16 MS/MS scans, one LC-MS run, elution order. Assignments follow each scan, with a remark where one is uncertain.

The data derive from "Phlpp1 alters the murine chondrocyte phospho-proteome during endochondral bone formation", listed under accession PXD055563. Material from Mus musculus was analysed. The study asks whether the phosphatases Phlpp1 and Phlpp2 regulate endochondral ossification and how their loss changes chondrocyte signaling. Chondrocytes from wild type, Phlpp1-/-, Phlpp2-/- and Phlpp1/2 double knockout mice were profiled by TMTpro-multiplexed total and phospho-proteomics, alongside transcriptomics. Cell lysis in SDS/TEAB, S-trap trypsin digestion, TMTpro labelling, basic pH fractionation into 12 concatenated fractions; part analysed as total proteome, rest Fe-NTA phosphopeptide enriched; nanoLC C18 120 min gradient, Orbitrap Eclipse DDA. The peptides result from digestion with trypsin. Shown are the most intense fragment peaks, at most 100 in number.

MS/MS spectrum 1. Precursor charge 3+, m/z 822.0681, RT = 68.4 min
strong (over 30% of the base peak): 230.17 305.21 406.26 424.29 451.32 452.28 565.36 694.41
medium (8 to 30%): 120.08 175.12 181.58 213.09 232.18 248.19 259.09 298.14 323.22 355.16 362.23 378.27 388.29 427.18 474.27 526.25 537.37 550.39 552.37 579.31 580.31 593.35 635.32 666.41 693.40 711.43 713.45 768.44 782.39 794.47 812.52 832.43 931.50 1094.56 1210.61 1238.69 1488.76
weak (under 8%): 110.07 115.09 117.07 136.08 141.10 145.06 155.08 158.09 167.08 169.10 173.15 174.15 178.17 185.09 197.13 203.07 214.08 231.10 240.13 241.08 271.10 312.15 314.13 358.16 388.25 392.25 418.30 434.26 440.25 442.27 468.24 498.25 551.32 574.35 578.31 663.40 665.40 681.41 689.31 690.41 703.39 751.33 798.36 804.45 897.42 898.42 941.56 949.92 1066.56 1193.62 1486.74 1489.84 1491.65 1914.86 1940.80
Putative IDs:
#1 EEVPAADLSDQVPDTESETK[TMTpro] (90%)
Explained intensity: 15%
Source protein: Complement C3 (C3, Q2UVX4)
Protein positions: 959-978
Measured neutral mass: 2463.182 Da
Order not shown by the fragments: P4-A5, A6-V12, P13-E16
Peak identities:
ion	m/z
a2	231.10
b2-H2O	241.08
b2	259.09
tag ion	305.21
b3	358.16
y1	451.32
a5	498.25
b5	526.25
y2	552.37
y3-H2O	663.40
y3	681.41
y4	768.44
y8	1210.61

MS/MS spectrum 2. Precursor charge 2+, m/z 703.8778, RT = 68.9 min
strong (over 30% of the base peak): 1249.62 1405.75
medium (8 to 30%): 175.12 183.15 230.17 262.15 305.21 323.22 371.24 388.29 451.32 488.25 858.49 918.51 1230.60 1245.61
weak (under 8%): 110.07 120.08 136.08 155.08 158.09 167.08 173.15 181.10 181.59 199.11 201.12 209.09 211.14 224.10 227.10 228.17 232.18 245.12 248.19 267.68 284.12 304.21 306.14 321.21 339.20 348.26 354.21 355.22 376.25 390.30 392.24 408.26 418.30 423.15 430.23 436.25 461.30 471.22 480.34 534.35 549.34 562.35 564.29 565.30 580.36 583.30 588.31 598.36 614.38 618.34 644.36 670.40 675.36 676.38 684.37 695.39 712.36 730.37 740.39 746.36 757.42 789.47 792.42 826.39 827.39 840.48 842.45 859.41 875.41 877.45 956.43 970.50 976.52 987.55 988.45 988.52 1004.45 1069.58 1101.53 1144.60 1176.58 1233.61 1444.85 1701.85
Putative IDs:
#1 [TMTpro]-LEELEPESR selected as M+1 (99%)
Explained intensity: 26%
Source protein: Large ribosomal subunit protein mL54 (Mrpl54, Q9CPW3)
Protein positions: 104-112
Measured neutral mass: 1405.741 Da (M+1 peak)
Order not shown by the fragments: P6-E7
Peak identities:
ion	m/z
y1-NH3	158.09
y1	175.12
y2-NH3	245.12
y2	262.15
tag ion	305.21
a1	390.30
b1	418.30
y4-NH3	471.22
y4	488.25
b3	676.38
y6-H2O	712.36
y6	730.37
b4	789.47
y7	859.41
b5	918.51
y8	988.45
b7	1144.60
precursor	1405.75

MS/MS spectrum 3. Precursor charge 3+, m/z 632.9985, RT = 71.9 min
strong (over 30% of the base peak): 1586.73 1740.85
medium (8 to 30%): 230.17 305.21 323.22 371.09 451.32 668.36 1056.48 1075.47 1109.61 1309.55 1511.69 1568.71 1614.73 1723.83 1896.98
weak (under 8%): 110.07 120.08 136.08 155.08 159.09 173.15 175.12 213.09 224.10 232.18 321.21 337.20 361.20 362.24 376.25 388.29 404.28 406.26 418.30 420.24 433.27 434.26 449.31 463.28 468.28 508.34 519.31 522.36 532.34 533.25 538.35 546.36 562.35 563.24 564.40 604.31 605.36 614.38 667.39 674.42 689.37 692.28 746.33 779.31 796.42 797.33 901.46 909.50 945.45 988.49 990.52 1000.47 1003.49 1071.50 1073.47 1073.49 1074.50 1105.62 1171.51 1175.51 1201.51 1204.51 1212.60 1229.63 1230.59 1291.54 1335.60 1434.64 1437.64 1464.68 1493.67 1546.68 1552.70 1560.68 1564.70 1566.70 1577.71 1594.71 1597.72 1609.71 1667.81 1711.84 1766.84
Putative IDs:
#1 [TMTpro]-TFDQLSPDESK[TMTpro] with a sodium ion in place of a proton (+21.982 Da) (unlocalised) (40%)
Measured neutral mass: 1895.974 Da
Peak identities:
ion	m/z
immonium F	120.08
tag ion	305.21
b1	406.26
y1	451.32
y2	538.35
y3	667.39
b3	668.36
b4	796.42
y5	901.46
b5	909.50
y6	988.49
y8	1229.63
b8	1230.59
precursor	1896.98

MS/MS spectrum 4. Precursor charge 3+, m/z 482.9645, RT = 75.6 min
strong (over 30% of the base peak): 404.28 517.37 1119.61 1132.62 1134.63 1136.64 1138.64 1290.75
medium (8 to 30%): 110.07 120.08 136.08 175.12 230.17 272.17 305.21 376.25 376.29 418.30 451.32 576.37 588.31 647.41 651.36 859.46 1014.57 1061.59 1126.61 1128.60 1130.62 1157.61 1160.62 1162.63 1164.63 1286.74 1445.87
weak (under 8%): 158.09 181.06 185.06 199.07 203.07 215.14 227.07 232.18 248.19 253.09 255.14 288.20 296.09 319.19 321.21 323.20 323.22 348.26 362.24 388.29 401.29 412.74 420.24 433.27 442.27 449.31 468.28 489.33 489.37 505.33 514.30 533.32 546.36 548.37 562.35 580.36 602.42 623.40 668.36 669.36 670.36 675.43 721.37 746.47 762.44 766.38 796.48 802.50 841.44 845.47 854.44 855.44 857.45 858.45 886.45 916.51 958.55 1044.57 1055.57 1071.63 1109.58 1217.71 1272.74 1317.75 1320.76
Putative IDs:
#1 [TMTpro]-ALIAEATK[TMTpro] plus a sodium ion in place of a proton (+21.982 Da), site not determined (40%)
Measured neutral mass: 1445.872 Da
Peak identities:
ion	m/z
tag ion	305.21
a1	348.26
b1	376.25
y1	451.32
b2	489.33
b3	602.42
y3	623.40
y5	845.47
y6	958.55
y7	1071.63

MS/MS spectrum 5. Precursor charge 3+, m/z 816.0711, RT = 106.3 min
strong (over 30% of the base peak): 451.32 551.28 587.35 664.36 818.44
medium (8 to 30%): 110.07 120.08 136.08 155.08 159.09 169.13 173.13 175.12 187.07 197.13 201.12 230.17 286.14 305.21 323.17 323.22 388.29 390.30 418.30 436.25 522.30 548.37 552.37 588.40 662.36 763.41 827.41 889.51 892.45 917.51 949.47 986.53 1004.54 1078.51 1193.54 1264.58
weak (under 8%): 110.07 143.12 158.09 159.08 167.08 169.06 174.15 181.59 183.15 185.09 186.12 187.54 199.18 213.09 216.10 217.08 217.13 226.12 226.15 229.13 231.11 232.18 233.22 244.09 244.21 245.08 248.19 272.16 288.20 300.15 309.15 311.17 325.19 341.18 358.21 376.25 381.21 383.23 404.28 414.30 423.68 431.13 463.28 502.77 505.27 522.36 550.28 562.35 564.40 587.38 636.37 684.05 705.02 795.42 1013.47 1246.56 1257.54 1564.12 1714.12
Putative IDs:
#1 [TMTpro]-MDLPGVSIADEGETGM[Oxidation]FSLR selected as M+1 (99%)
Explained intensity: 52%
Source protein: pre-rRNA 2'-O-ribose RNA methyltransferase FTSJ3 (Ftsj3, Q9DBE9)
Protein positions: 403-422
Measured neutral mass: 2445.191 Da (M+1 peak)
Order not shown by the fragments: P4-G5, I8-A9, D10-E11, G12-E13, T14-M16, F17-S18
Peak identities:
ion	m/z
immonium F	120.08
y1-NH3	158.09
y1	175.12
internal-SIA	272.16
y2	288.20
internal-IAD	300.15
tag ion	305.21
internal-PGVS	341.18
y3-NH3	358.21
b1	436.25
y4-NH3	505.27
y4	522.30
b2	551.28
a3	636.37
y6-CH4SO	662.36
b3	664.36
y7-CH4SO	763.41
b5	818.44
y7	827.41
a6	889.51
y8-CH4SO	892.45
b6	917.51
y9-CH4SO	949.47
b7-H2O	986.53
b7	1004.54
y9	1013.47
y10-CH4SO	1078.51
y11-CH4SO	1193.54
y11	1257.54
y12-CH4SO	1264.58

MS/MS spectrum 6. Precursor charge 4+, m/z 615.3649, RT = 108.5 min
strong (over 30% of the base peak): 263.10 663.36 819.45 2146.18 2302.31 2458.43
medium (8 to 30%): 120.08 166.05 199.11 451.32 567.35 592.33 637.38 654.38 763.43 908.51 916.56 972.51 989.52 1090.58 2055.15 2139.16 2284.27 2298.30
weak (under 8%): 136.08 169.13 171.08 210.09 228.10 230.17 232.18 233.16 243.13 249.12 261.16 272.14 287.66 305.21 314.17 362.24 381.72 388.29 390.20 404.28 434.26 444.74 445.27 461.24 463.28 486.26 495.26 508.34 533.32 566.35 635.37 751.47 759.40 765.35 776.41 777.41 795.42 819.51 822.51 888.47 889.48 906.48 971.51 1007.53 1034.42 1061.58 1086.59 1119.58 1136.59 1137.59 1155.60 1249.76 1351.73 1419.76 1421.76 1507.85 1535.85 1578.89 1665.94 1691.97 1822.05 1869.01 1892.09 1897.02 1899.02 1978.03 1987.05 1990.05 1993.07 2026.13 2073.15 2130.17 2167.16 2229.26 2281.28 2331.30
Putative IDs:
#1 [TMTpro]-VYSILASTLK[TMTpro]DEGK[TMTpro] + a sodium ion in place of a proton (+21.982 Da) (site open) (40%)
Measured neutral mass: 2457.430 Da
Peak identities:
ion	m/z
immonium Y	136.08
tag ion	305.21
b1	404.28
y1	451.32
y2	508.34
b2	567.35
y3	637.38
b3	654.38
y8	1507.85
y9	1578.89
y10	1691.97
b11	1822.05
y12	1892.09
y13	2055.15
precursor	2458.43

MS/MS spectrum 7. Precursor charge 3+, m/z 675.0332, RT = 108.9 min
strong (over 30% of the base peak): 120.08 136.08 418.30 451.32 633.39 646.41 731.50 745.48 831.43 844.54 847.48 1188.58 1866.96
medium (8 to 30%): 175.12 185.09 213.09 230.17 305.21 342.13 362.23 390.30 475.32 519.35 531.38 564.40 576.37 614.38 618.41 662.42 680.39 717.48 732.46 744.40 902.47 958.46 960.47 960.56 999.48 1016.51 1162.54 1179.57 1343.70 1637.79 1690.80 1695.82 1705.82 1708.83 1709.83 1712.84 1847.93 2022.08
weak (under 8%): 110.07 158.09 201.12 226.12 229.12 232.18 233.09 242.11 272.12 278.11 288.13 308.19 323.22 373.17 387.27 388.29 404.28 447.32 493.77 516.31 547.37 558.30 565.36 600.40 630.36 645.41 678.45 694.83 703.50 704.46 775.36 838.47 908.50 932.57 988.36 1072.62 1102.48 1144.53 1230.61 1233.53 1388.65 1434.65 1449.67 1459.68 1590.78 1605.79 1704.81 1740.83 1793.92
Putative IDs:
#1 [TMTpro]-IFDIDEAEEAIK[TMTpro], carrying a sodium ion in place of a proton (+21.982 Da) at an undetermined site (90%)
Source protein: Eukaryotic translation initiation factor 2 subunit 2 (Eif2s2, Q99L45)
Protein positions: 88-99
Measured neutral mass: 2022.078 Da
Peak identities:
ion	m/z
immonium F	120.08
tag ion	305.21
a1	390.30
b1	418.30
y1	451.32
y6++	493.77
y7++	558.30
y2	564.40
b2	565.36
y3-NH3	618.41
b3	680.39
b5	908.50
y8	1230.61
y9	1343.70
b9	1388.65
b10	1459.68
y11	1605.79

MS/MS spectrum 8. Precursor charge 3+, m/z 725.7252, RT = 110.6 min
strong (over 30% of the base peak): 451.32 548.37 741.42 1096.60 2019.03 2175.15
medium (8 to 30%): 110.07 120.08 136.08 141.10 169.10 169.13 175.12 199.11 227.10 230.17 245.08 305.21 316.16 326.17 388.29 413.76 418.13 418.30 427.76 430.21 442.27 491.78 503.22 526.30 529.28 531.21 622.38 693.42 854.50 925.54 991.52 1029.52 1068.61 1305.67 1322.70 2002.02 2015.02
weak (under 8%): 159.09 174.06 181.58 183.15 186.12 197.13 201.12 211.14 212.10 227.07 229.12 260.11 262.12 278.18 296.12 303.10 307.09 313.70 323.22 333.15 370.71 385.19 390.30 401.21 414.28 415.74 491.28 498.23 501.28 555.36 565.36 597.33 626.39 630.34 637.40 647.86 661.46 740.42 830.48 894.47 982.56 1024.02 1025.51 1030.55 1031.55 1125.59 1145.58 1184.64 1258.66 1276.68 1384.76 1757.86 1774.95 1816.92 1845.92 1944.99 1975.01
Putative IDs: unassigned
Measured neutral mass: 2174.154 Da

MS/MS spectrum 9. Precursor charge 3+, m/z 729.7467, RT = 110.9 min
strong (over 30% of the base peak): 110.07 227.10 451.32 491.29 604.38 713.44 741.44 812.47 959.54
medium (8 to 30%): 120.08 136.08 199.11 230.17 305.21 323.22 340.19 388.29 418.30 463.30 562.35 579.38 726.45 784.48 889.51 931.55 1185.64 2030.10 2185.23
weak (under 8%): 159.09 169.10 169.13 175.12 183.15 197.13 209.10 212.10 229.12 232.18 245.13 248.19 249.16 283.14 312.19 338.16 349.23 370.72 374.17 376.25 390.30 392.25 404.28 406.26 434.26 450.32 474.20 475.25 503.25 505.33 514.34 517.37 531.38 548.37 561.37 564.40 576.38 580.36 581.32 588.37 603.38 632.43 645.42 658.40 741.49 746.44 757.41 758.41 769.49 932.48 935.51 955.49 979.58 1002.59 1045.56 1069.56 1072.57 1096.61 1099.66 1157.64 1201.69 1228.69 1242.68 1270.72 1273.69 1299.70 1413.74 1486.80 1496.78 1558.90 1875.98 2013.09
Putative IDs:
#1 [TMTpro]-WLHAFPELYFQK[TMTpro] (99%)
Explained intensity: 72%
Source protein: Translocating chain-associated membrane protein 1 (Tram1, Q91V04)
Protein positions: 176-187
Measured neutral mass: 2186.218 Da
Order not shown by the fragments: P6-E7
Peak identities:
ion	m/z
immonium H	110.07
immonium F	120.08
immonium Y	136.08
immonium W	159.09
internal-PE-CO	199.11
internal-HA	209.10
internal-PE	227.10
internal-FP	245.13
tag ion	305.21
internal-PEL	340.19
internal-FPE	374.17
y1	451.32
a1	463.30
b1	491.29
internal-PELY	503.25
y2-H2O	561.37
y2-NH3	562.35
a2	576.38
y2	579.38
b2	604.38
a3	713.44
y3	726.45
b3	741.44
a4	784.48
b4	812.47
y4	889.51
a5	931.55
b5	959.54
y5	1002.59
a7	1157.64
b7	1185.64
y7	1228.69

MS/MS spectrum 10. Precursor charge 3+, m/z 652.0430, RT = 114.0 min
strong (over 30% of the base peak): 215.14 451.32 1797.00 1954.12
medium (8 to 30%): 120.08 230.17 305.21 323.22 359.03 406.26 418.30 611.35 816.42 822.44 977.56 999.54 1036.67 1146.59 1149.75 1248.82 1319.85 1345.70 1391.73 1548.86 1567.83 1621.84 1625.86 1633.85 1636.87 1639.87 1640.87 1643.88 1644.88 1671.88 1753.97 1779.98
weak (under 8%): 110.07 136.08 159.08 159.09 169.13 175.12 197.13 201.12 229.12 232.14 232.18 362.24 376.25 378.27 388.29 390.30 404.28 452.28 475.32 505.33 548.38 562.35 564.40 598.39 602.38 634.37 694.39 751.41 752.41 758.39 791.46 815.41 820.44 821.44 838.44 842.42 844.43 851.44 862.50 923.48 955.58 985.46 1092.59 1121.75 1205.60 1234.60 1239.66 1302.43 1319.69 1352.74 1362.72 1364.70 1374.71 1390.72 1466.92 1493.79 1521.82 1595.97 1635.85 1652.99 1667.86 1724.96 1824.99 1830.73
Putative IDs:
#1 [TMTpro]-TPVLFDVYEIK[TMTpro] plus a sodium ion in place of a proton (+21.982 Da), site not determined (90%)
Source protein: Annexin A11 (Anxa11, P97384)
Protein positions: 270-280
Measured neutral mass: 1953.107 Da
Peak identities:
ion	m/z
immonium F	120.08
immonium Y	136.08
tag ion	305.21
a1	378.27
b1	406.26
y1	451.32
a2	475.32
y2	564.40
b3	602.38
y5	955.58
precursor++	977.56
b6	999.54
y6	1092.59
y7	1239.66
y8	1352.74
a9	1362.72
b9	1390.72
y10	1548.86
precursor	1954.12

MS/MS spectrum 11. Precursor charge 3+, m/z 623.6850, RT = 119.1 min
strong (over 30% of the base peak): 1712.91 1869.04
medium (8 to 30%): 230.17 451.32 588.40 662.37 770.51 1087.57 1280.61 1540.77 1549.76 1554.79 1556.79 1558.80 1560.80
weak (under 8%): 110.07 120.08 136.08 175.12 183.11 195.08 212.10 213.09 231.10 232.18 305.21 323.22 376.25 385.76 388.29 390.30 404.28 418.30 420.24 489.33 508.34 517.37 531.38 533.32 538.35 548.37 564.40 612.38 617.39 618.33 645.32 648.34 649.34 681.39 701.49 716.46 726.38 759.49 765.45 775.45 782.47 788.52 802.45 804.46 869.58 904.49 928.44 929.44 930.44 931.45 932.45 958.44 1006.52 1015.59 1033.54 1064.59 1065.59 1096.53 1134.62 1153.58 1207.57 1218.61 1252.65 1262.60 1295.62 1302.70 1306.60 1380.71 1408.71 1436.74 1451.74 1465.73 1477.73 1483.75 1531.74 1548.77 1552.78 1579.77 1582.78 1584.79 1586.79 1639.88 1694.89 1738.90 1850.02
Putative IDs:
#1 [TMTpro]-LAQVFSDMISK[TMTpro] and a sodium ion in place of a proton (+21.982 Da), position not fixed by the fragments (40%)
Measured neutral mass: 1868.033 Da
Peak identities:
ion	m/z
immonium F	120.08
tag ion	305.21
a1	390.30
b1	418.30
y1	451.32
b2	489.33
y2	538.35
b3	617.39
b4	716.46
y10++	726.38
y4-NH3	765.45
y4	782.47
y6	1006.52
b7	1087.57
y7	1153.58
b8	1218.61
y8	1252.65
y9	1380.71
y10	1451.74
precursor	1869.04

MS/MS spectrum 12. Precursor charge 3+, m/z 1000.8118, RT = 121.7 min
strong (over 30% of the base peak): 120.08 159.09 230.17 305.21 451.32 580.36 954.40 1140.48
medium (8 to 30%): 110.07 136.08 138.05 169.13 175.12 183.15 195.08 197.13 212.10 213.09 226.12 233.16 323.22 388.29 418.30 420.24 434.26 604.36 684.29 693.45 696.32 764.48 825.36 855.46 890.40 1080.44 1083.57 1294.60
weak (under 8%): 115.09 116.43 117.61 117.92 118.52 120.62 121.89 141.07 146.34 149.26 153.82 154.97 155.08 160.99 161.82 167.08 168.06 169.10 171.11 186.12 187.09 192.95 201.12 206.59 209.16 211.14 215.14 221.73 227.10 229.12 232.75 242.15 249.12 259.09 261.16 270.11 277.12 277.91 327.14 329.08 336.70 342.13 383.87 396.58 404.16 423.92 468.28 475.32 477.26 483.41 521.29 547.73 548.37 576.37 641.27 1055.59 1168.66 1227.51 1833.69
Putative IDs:
#1 [TMTpro]-DEM[Oxidation]EEWSASEAMLFEEALEK[TMTpro] selected as M+2 (99%)
Explained intensity: 43%
Source protein: Metastasis-associated protein MTA2 (Mta2, Q9R190)
Protein positions: 263-282
Measured neutral mass: 2999.414 Da (M+2 peak)
Order not shown by the fragments: E2-M3, A8-E16
Peak identities:
ion	m/z
immonium F	120.08
immonium W	159.09
tag ion	305.21
b1	420.24
y1	451.32
a2	521.29
y2	580.36
y3	693.45
b3	696.32
y4	764.48
b4	825.36
b5-CH4SO	890.40
b5	954.40
b6	1140.48
b7	1227.51

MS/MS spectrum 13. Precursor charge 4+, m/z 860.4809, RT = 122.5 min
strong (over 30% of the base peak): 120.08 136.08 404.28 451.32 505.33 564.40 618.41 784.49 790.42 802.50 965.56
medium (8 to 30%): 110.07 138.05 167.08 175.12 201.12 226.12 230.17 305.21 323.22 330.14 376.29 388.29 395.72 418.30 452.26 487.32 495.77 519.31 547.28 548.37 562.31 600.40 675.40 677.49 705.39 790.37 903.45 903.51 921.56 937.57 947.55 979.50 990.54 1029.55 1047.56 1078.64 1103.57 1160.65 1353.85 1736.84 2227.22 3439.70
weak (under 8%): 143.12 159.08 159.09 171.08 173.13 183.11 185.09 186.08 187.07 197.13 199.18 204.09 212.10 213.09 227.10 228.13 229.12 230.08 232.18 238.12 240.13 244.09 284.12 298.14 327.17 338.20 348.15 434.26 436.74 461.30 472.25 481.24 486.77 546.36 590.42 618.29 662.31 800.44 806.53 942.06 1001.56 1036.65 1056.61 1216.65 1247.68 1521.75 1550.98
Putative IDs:
#1 [TMTpro]-VTLPSYLAN[Deamidated]GGDGFQM[Oxidation]IK[TMTpro]DELLK[TMTpro] (85%)
Explained intensity: 54%
Source protein: 5'-nucleotidase (Nt5e, Q61503)
Protein positions: 497-519
Measured neutral mass: 3437.894 Da
Order not shown by the fragments: P4-S5, A8-I17
Peak identities:
ion	m/z
immonium F	120.08
immonium Y	136.08
internal-AN[Deamidated]-CO	159.08
internal-PS-H2O	167.08
internal-PS	185.09
internal-AN[Deamidated]	187.07
internal-N[Deamidated]GG	230.08
internal-AN[Deamidated]G	244.09
tag ion	305.21
internal-PSY-H2O	330.14
internal-PSY	348.15
a1	376.29
b1	404.28
y1	451.32
b2-H2O	487.32
b2	505.33
y2	564.40
a3	590.42
b3-H2O	600.40
b3	618.41
y3	677.49
b5-H2O	784.49
b5	802.50
y4	806.53
y5	921.56
a6	937.57
b6-H2O	947.55
b6	965.56
b7	1078.64
b9-NH3	1247.68
y6	1353.85

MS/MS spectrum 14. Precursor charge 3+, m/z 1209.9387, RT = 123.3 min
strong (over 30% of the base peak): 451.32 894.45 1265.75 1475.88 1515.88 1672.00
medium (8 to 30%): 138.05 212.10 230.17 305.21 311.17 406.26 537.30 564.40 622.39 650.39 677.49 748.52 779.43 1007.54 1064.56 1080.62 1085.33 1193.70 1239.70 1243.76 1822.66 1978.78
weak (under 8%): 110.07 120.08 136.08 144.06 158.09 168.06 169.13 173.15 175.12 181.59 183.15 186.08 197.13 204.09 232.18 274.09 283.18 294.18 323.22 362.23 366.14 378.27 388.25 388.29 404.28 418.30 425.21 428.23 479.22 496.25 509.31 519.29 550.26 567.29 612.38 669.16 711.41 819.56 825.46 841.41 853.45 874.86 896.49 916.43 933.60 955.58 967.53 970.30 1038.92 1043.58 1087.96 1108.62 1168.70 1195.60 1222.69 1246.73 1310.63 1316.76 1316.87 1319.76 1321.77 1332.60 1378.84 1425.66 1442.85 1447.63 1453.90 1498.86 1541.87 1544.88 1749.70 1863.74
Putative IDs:
#1 [TMTpro]-TMLEDLGMDDEGDDDPVPLPNVNAAILK[TMTpro] + a sodium ion in place of a proton (+21.982 Da) (site open) (90%)
Source protein: S-phase kinase-associated protein 1 (Skp1, Q9WTX5)
Protein positions: 29-56
Measured neutral mass: 3626.794 Da
Peak identities:
ion	m/z
internal-PVP	294.18
tag ion	305.21
internal-PNV	311.17
a1	378.27
b1	406.26
internal-PNVN	425.21
y1	451.32
internal-PNVNA	496.25
a2	509.31
b2-H2O	519.29
b2	537.30
y2	564.40
internal-PNVNAA	567.29
y9++	622.39
b3	650.39
y3	677.49
y4	748.52
b4	779.43
y5	819.56
b5	894.45
y6	933.60
b6	1007.54
b7	1064.56
b8	1195.60
y9	1243.76
b9	1310.63
b10	1447.63
y11	1453.90
b14	1863.74
b15	1978.78

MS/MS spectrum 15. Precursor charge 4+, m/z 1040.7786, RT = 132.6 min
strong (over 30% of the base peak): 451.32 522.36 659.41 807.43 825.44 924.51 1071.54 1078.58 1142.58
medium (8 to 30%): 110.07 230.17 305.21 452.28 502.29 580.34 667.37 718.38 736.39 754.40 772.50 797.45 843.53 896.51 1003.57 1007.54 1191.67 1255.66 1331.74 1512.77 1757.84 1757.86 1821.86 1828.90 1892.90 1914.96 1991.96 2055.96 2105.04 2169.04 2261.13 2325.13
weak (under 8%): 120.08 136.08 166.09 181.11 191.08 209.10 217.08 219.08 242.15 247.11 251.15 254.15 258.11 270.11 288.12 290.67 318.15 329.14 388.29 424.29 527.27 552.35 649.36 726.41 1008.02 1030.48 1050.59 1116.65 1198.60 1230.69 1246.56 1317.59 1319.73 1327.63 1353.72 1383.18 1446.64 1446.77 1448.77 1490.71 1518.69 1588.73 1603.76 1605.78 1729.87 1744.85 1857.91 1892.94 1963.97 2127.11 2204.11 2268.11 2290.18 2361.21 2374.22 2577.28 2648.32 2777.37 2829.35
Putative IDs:
#1 [TMTpro]-FQSSAVM[Oxidation]ALQEASEAYLVGLFEDTNLC[Carbamidomethyl]AIHAK[TMTpro], carrying a sodium ion in place of a proton (+21.982 Da) at an undetermined site (90%)
Measured neutral mass: 4159.085 Da
Peak identities:
ion	m/z
immonium H	110.07
immonium F	120.08
immonium Y	136.08
internal-HA-CO	181.11
internal-M[Oxidation]A-CO	191.08
internal-HA	209.10
internal-DT	217.08
internal-M[Oxidation]A	219.08
internal-LQ	242.15
internal-VM[Oxidation]	247.11
internal-IH	251.15
internal-QE	258.11
internal-EAS-H2O	270.11
internal-EAS	288.12
tag ion	305.21
internal-AVM[Oxidation]	318.15
internal-QEA	329.14
a1	424.29
y1	451.32
b1	452.28
y6++	502.29
y2	522.36
a2	552.35
b2	580.34
b3-H2O	649.36
y3	659.41
b3	667.37
a4	726.41
b4-H2O	736.39
b4	754.40
y4	772.50
a5	797.45
b5-H2O	807.43
b5	825.44
y5	843.53
a6	896.51
b6	924.51
y6	1003.57
b7-CH4SO	1007.54
b7	1071.54
b8-CH4SO	1078.58
y7	1116.65
b8	1142.58
b9-CH4SO	1191.67
y8	1230.69
b9	1255.66
b10-CH4SO	1319.73
y9	1331.74
y10	1446.77
b11-CH4SO	1448.77
b11	1512.77
b14-CH4SO	1757.86
b14	1821.86
b15-CH4SO	1828.90
b15	1892.90
b16-CH4SO	1991.96
b16	2055.96
b17-CH4SO	2105.04
b17	2169.04
b18-CH4SO	2204.11
b19-CH4SO	2261.13
b18	2268.11
b19	2325.13
b20-CH4SO	2374.22
y20	2577.28
y21	2648.32
y22	2777.37
b23	2829.35

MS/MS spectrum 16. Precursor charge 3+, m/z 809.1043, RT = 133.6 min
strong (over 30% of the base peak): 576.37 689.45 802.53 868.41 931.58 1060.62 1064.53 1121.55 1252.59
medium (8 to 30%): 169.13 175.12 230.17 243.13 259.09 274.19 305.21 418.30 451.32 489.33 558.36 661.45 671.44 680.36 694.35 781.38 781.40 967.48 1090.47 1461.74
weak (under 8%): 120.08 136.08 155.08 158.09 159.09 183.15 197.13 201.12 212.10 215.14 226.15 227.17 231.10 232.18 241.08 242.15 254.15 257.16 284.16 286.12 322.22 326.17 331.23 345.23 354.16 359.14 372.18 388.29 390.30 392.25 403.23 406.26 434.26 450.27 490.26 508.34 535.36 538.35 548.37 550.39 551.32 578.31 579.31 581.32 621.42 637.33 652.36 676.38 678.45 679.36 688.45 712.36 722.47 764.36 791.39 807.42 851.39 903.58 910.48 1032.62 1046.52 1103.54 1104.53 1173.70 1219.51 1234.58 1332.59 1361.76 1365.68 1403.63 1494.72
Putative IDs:
#1 [TMTpro]-LASILEELMGPVSSGFSEVR (99%)
Explained intensity: 83%
Source protein: Protein Niban 1 (Niban1, Q3UW53)
Protein positions: 346-365
Measured neutral mass: 2424.291 Da
Order not shown by the fragments: none
Peak identities:
ion	m/z
immonium F	120.08
internal-GP	155.08
y1-NH3	158.09
internal-PV-CO	169.13
y1	175.12
internal-PV	197.13
internal-SI	201.12
internal-LE-CO	215.14
internal-IL	227.17
internal-EE-CO	231.10
internal-EE-H2O	241.08
internal-LE	243.13
internal-GPV	254.15
y2-NH3	257.16
internal-EE	259.09
y2	274.19
internal-PVS	284.16
tag ion	305.21
internal-LEE-H2O	354.16
internal-LEE	372.18
a1	390.30
y3	403.23
b1	418.30
b2	489.33
y4	490.26
a3	548.37
b3-H2O	558.36
b3	576.37
y5	637.33
a4	661.45
b4-H2O	671.44
b4	689.45
y6	694.35
y7-NH3	764.36
y7	781.38
b5	802.53
y8-NH3	851.39
y8	868.41
a6	903.58
b6	931.58
y9	967.48
a7	1032.62
y10-H2O	1046.52
b7	1060.62
y10	1064.53
y11-H2O	1103.54
y11-NH3	1104.53
y11	1121.55
b8	1173.70
y12-H2O	1234.58
y12	1252.59
b10	1361.76
y13	1365.68
y14	1494.72